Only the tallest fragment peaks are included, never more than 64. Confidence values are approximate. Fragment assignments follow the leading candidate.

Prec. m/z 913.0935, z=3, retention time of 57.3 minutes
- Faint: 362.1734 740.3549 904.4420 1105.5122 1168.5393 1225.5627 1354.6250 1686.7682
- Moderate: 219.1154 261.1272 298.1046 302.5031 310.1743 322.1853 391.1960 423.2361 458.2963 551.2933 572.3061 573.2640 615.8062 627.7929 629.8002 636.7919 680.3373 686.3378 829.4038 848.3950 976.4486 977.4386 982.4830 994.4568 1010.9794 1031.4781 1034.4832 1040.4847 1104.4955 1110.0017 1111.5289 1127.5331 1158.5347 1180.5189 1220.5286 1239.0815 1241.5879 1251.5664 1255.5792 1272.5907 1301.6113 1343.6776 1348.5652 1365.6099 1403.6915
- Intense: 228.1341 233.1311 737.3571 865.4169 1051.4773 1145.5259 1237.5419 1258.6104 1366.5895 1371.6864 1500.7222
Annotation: y2 +FR at 322.1853, y3 +T at 423.2361, y4 +Q at 551.2933, y5 +E at 680.3373, y6 +G at 737.3571, y7 +Q at 865.4169, y8 +E at 994.4568, y9 +G at 1051.4773, y10 +E at 1180.5189, y11 +G at 1237.5419, y12 +E at 1366.5895, y19^2+ at 1110.0017, y21^2+ +YQ at 1255.5792, b2 +LN at 228.1341, b3 +Y at 391.1960, b9 at 1145.5259, b9^2+ at 573.2640, b10 +L at 1258.6104, b10^2+ at 629.8002, b11 +I at 1371.6864, b11^2+ at 686.3378, b12 +E at 1500.7222, b14 +GE at 1686.7682, y7-NH3 at 848.3950, y8-H2O at 976.4486, y8-NH3 at 977.4386, y11-NH3 at 1220.5286, y12-H2O at 1348.5652, b9-H2O at 1127.5331, b10-NH3 at 1241.5879, internal PREEDL at 740.3549
Peptide call: LNYQPREEDLIEGEGEQGEQTFR
Probability correct: 99%
Mods: none; Chemical formula: C116H177N33O44; Monoisotopic mass: 2736.2627 Da; Explained intensity: 67%; Bonds covered: 16 of 22; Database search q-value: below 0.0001
Probably mixed in: M[Oxidation]LTASTHLGTENVNFQM[Oxidation]EQYVYK/3 at m/z 912.76, with b2 at 261.1272, y2 at 310.1743, b3 at 362.1734, y4 at 572.3061, y6 at 829.4038, y8 at 1104.4955, y9 at 1251.5664, b12 at 1272.5907, y10 at 1365.6099

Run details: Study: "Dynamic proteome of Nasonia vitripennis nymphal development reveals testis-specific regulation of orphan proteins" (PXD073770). This one is from Nasonia vitripennis. The protein sample was treated with trypsin for digestion. Tandem mass spectra were obtained on Q Exactive HF.